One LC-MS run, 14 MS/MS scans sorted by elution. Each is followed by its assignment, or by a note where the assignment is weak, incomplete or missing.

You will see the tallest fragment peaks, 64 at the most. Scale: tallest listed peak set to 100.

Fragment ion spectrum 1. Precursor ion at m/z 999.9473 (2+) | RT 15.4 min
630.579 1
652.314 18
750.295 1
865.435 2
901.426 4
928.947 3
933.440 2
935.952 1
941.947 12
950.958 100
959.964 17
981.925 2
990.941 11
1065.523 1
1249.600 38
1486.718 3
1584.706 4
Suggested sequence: GNSRPGT(ph)PSAEGGSTSSTLR
Estimated confidence: toss-up
Annotated peaks: 652.314: b7-H3PO4, 750.295: b7, 865.435: y9, 950.958: prec-H3PO4²⁺, 990.941: prec-H2O²⁺, 1065.523: y11, 1249.600: y13, 1486.718: y16-H3PO4, 1584.706: y16

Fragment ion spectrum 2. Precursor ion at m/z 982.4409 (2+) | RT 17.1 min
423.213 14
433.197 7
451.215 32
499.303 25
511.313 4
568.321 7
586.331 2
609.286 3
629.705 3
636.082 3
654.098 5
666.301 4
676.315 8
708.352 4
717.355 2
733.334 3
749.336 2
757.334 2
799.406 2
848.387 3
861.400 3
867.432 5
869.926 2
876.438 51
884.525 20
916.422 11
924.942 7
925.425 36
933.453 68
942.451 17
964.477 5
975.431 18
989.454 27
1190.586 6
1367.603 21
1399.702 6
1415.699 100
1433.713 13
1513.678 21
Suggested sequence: GAGAGHPGAGGAQPPDS(ph)PAGVR
Estimated confidence: very likely
Modifications: phosphorylation on S17; Monoisotopic mass: 1962.8698 Da; Mass error: -1.3 ppm; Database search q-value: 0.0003
Annotated peaks: 433.197: b6-H2O, 499.303: y5, 568.321: y6-H3PO4, 666.301: y6, 676.315: b9, 708.352: y16-H3PO4²⁺, 733.334: b10, 757.334: y16²⁺, 861.400: b12, 933.453: prec-H3PO4²⁺, 975.431: y9, 989.454: b13, 1190.586: y13-H3PO4, 1367.603: b17-H3PO4, 1415.699: y16-H3PO4, 1513.678: y16

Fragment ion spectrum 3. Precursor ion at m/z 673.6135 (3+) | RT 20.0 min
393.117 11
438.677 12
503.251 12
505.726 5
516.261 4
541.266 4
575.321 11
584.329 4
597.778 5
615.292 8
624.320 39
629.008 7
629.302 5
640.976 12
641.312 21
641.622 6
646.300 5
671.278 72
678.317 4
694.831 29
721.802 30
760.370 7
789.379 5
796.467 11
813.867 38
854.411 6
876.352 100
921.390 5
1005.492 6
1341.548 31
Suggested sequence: S(ph)PQLATPGSSHPGEEEC(cam)R
Estimated confidence: toss-up
Annotated peaks: 393.117: b3, 438.677: y7²⁺, 671.278: y12²⁺, 721.802: y13²⁺, 813.867: y15²⁺, 876.352: y7, 1341.548: y12

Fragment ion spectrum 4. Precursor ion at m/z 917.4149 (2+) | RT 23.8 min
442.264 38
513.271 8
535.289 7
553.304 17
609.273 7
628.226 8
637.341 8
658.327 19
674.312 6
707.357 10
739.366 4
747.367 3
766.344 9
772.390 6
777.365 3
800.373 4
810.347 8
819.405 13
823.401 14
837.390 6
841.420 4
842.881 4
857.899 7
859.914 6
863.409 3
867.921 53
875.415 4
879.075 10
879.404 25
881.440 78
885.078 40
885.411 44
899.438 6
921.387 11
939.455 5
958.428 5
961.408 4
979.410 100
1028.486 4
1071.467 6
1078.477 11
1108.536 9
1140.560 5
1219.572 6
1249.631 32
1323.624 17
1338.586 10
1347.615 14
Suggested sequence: SSQPSPTAVPASDS(ph)PPTK
Estimated confidence: likely
Not ruled out: SSQPSPTAVPAS(ph)DSPPTK (long shot)
Annotated peaks for the leading candidate: 442.264: y4, 674.312: y13²⁺, 881.440: y9-H3PO4, 961.408: y9-H2O, 979.410: y9, 1078.477: y10, 1249.631: y13-H3PO4, 1347.615: y13

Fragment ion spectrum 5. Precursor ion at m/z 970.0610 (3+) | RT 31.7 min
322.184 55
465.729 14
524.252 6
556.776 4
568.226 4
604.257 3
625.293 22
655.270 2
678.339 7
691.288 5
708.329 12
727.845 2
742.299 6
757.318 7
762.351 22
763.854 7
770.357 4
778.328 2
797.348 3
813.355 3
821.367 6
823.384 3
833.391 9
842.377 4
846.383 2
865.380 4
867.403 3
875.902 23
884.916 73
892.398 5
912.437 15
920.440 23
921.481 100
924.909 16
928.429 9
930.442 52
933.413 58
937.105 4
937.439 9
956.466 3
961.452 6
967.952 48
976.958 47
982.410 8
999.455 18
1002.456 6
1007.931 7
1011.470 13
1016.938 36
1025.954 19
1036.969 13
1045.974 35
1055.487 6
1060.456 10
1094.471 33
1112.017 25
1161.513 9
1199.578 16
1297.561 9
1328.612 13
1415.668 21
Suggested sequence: VDSSTNSS(ph)PSPQQSESLS(ph)PAHTSDFR
Estimated confidence: very likely
Modifications: phosphorylation on S8 and phosphorylation on S18; Monoisotopic mass: 2907.1597 Da; Mass error: +0.5 ppm
Annotated peaks: 322.184: y2, 465.729: y8²⁺, 524.252: y4, 556.776: y10-H3PO4²⁺, 604.257: b6, 625.293: y5, 691.288: b7, 708.329: y13-H3PO4²⁺, 757.318: y13²⁺, 762.351: y6, 833.391: y7, 884.916: y16-H3PO4²⁺, 912.437: y8-H2O, 924.909: y16-H2O²⁺, 928.429: y17-H3PO4²⁺, 930.442: y8, 976.958: y18-H3PO4²⁺, 999.455: y9-H3PO4, 1016.938: y18-H2O²⁺, 1025.954: y18²⁺, 1060.456: y19-H3PO4²⁺, 1199.578: y11-H3PO4, 1297.561: y11, 1328.612: y12-H3PO4, 1415.668: y13-H3PO4

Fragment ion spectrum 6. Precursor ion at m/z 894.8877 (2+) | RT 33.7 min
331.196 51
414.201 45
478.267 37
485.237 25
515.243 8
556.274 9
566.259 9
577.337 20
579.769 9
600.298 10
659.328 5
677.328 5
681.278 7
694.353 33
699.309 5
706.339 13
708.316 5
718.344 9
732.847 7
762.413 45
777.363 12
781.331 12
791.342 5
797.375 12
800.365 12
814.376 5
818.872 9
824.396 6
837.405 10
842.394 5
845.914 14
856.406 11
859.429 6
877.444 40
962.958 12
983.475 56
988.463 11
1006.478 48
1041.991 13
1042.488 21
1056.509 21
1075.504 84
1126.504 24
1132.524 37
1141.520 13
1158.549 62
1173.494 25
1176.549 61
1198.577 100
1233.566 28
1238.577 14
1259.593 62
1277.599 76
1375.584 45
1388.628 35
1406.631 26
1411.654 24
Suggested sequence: GNIETTS(ph)EDGQVFSPK
Estimated confidence: near certain
Modifications: phosphorylation on S7; Monoisotopic mass: 1787.7615 Da; Mass error: -0.4 ppm; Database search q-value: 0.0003
Annotated peaks: 331.196: y3, 414.201: b4, 478.267: y4, 515.243: b5, 577.337: y5, 762.413: y7, 800.365: y14-H2O²⁺, 845.914: prec-H3PO4²⁺, 859.429: y8-H2O, 877.444: y8, 988.463: y9-H2O, 1006.478: y9, 1075.504: y10-H3PO4, 1173.494: y10, 1176.549: y11-H3PO4, 1277.599: y12-H3PO4, 1375.584: y12, 1406.631: y13-H3PO4

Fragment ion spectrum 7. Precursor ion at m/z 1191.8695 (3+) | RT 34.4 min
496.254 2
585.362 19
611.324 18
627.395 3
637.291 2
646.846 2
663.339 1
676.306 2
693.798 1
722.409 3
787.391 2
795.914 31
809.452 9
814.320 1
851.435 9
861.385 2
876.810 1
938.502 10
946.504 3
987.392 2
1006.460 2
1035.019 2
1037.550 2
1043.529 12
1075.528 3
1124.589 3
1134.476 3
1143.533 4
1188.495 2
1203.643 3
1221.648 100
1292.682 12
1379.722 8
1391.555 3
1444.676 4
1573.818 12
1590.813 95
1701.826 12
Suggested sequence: NAAFGQSGGAGSDSNS(ph)PGNVQPNSAPSVESHPVLEK
Estimated confidence: toss-up
Not ruled out: NAAFGQSGGAGS(ph)DSNSPGNVQPNSAPSVESHPVLEK (long shot); NAAFGQSGGAGSDS(ph)NSPGNVQPNSAPSVESHPVLEK (long shot)
Annotated peaks for the leading candidate: 496.254: PGNVQ internal, 585.362: y5, 611.324: y11²⁺, 637.291: PSVESH internal, 646.846: y12²⁺, 676.306: b7, 722.409: y6, 787.391: y15-NH3²⁺, 795.914: y15²⁺, 809.452: y7, 851.435: y16-NH3²⁺, 861.385: b10, 938.502: y8, 1035.019: y20-NH3²⁺, 1037.550: y9, 1043.529: y20²⁺, 1124.589: y10, 1203.643: y11-H2O, 1221.648: y11, 1292.682: y12, 1379.722: y13, 1590.813: y15, 1701.826: y16-NH3

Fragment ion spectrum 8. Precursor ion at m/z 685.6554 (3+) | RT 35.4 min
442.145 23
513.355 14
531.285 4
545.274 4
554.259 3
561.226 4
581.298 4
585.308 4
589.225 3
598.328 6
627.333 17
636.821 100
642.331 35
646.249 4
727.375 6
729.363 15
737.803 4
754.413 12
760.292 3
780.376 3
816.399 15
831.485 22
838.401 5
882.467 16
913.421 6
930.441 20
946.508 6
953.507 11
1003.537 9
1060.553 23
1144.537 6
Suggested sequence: SSS(ph)LIQLTSQNSSPNQQR
Estimated confidence: long shot
Not ruled out: S(ph)SSLIQLTSQNSSPNQQR (long shot); SS(ph)SLIQLTSQNSSPNQQR (long shot); SSSLIQLT(ph)SQNSSPNQQR (long shot)
Annotated peaks for the leading candidate: 545.274: y4, 598.328: b6-H3PO4, 642.331: y5, 729.363: y6, 816.399: y7, 913.421: y8-NH3, 930.441: y8

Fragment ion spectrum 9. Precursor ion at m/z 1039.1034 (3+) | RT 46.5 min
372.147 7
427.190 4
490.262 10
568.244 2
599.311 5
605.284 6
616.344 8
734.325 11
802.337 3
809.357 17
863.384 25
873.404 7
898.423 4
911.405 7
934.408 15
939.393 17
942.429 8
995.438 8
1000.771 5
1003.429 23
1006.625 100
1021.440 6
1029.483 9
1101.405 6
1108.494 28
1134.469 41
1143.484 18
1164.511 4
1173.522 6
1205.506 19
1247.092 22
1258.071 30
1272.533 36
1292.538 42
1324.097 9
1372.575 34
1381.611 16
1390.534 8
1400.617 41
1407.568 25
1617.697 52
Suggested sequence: AGQDMGLEHGFEKPLDSAMS(ph)AEEDTDVR
Estimated confidence: near certain
Modifications: phosphorylation on S20; Monoisotopic mass: 3114.2948 Da; Mass error: -2.0 ppm; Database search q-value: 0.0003
Annotated peaks: 372.147: b4, 490.262: y4, 605.284: y5, 734.325: y6, 802.337: b8, 809.357: y15-H3PO4²⁺, 873.404: y16-H3PO4²⁺, 911.405: a9, 934.408: y8, 939.393: b9, 942.429: b18²⁺, 1003.429: y9-H3PO4, 1101.405: y9, 1108.494: y20-H3PO4²⁺, 1134.469: y10-H3PO4, 1143.484: b11, 1205.506: y11-H3PO4, 1258.071: y23-H3PO4²⁺, 1272.533: b12, 1292.538: y12-H3PO4, 1372.575: y24²⁺, 1400.617: b13, 1407.568: y13-H3PO4, 1617.697: y15-H3PO4

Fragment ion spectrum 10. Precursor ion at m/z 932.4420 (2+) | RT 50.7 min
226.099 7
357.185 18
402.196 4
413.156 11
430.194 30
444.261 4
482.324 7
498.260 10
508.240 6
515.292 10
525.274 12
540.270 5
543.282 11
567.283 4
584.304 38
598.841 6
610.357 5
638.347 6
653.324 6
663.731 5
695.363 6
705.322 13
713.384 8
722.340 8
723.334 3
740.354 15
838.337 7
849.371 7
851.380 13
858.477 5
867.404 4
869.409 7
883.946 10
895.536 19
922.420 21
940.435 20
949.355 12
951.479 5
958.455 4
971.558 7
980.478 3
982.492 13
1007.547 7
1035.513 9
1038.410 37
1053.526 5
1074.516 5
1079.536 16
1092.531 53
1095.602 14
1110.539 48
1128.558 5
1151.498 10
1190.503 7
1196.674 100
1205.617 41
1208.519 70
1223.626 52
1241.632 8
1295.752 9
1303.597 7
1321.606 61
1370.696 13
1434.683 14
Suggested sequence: SVNEILGLAESS(ph)PNEPK
Estimated confidence: very likely
Not ruled out: SVNEILGLAES(ph)SPNEPK (long shot)
Modifications: phosphorylation on S12; Monoisotopic mass: 1862.8663 Da; Mass error: +1.7 ppm
Annotated peaks for the leading candidate: 402.196: a4, 430.194: b4, 525.274: b5-H2O, 543.282: b5, 567.283: y5-NH3, 584.304: y5, 638.347: b6-H2O, 653.324: y6-H3PO4, 713.384: b7, 740.354: y7-H3PO4, 838.337: y7, 869.409: y8-H3PO4, 940.435: y9-H3PO4, 1038.410: y9, 1053.526: y10-H3PO4, 1110.539: y11-H3PO4, 1151.498: y10, 1190.503: y11-H2O, 1208.519: y11, 1223.626: y12-H3PO4, 1303.597: y12-H2O, 1321.606: y12, 1434.683: y13

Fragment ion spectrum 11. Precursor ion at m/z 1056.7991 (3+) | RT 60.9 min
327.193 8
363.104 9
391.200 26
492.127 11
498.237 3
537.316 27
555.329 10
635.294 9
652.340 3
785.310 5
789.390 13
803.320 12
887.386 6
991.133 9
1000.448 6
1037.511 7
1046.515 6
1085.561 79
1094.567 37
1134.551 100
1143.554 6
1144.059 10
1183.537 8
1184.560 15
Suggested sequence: SC(cam)DEPLTPPPHS(ph)PTSMLQLIHDPVS(ph)PR
Estimated confidence: toss-up
Not ruled out: SC(cam)DEPLT(ph)PPPHSPTSMLQLIHDPVS(ph)PR (long shot); SC(cam)DEPLTPPPHSPTS(ph)MLQLIHDPVS(ph)PR (long shot); SC(cam)DEPLTPPPHSPT(ph)SMLQLIHDPVS(ph)PR (long shot)
Annotated peaks for the leading candidate: 363.104: b3, 537.316: y5-H3PO4, 635.294: y5, 652.340: y6-H3PO4, 785.310: b7-H2O, 789.390: y7-H3PO4, 803.320: b7, 887.386: y7, 1000.448: y8, 1037.511: y18-H3PO4²⁺, 1134.551: y20-H3PO4²⁺, 1183.537: y20²⁺

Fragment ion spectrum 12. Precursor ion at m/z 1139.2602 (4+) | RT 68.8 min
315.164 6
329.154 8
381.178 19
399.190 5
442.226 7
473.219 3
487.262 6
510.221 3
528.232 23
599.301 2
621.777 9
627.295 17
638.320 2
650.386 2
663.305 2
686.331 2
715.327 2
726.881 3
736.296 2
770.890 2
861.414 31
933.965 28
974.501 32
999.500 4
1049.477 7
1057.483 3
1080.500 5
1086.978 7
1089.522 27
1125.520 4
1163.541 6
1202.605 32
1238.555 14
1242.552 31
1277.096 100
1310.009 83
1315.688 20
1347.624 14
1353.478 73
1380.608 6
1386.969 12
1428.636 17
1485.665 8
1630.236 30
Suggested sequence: DPSVEVTQDLIDES(ph)EEERFEEMPETSHLIDLPTC(cam)ELNK
Estimated confidence: likely
Not ruled out: DPSVEVT(ph)QDLIDESEEERFEEMPETSHLIDLPTC(cam)ELNK (long shot)
Annotated peaks for the leading candidate: 381.178: b4-H2O, 399.190: b4, 510.221: b5-H2O, 528.232: b5, 599.301: a6, 627.295: b6, 663.305: y5, 726.881: y12²⁺, 861.414: y7, 933.965: y16²⁺, 974.501: y8, 999.500: y17²⁺, 1089.522: y9, 1202.605: y10, 1315.688: y11, 1630.236: y27-H3PO4²⁺

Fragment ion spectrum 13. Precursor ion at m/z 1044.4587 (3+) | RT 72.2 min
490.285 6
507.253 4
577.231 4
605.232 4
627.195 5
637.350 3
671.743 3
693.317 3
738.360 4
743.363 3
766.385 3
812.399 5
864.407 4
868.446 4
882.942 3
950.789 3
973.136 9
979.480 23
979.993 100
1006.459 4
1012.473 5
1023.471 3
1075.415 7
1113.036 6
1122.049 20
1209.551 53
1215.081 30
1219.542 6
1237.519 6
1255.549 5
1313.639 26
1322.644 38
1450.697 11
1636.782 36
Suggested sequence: SPGS(ph)PVGEGTGS(ph)PPKWQIGEQEFEALMR
Estimated confidence: toss-up
Not ruled out: S(ph)PGSPVGEGTGS(ph)PPKWQIGEQEFEALMR (long shot); SPGS(ph)PVGEGT(ph)GSPPKWQIGEQEFEALMR (long shot); S(ph)PGSPVGEGT(ph)GSPPKWQIGEQEFEALMR (long shot)
Annotated peaks for the leading candidate: 490.285: y4, 507.253: b6-H3PO4, 605.232: b6, 637.350: PPKWQ internal, 693.317: b8-H3PO4, 766.385: y6, 882.942: y14²⁺, 979.993: y16²⁺, 1006.459: y8-NH3, 1075.415: b12-H3PO4, 1122.049: y20-H3PO4²⁺, 1209.551: y10, 1215.081: y22-H3PO4²⁺, 1255.549: y22-NH3²⁺, 1322.644: y11, 1450.697: y12, 1636.782: y13

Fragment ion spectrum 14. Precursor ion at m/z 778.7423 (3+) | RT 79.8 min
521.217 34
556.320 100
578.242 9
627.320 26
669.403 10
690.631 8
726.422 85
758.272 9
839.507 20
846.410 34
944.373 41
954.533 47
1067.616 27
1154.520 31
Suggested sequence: T(ph)PDSPPTPAPLLLDLGIPVGQR
Estimated confidence: toss-up
Not ruled out: TPDS(ph)PPTPAPLLLDLGIPVGQR (long shot); TPDSPPT(ph)PAPLLLDLGIPVGQR (long shot)
Annotated peaks for the leading candidate: 556.320: y5, 669.403: y6, 726.422: y7, 758.272: b7-H2O, 839.507: y8, 944.373: b9, 954.533: y9, 1067.616: y10, 1154.520: b11

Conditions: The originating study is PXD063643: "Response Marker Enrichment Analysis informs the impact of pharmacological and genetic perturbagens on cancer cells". The sample was prepared from Homo sapiens. Recorded for this sample: strain: P31/FUJ; material: acute myeloid leukaemia cell line cells; health: acute myeloid leukaemia; treatment: cytarabine; dose: 2 µM; time: 2 h; extract: phosphopeptide enrichment (TiO2). Proteolytic enzyme: trypsin. Mass spectrometer: Q Exactive.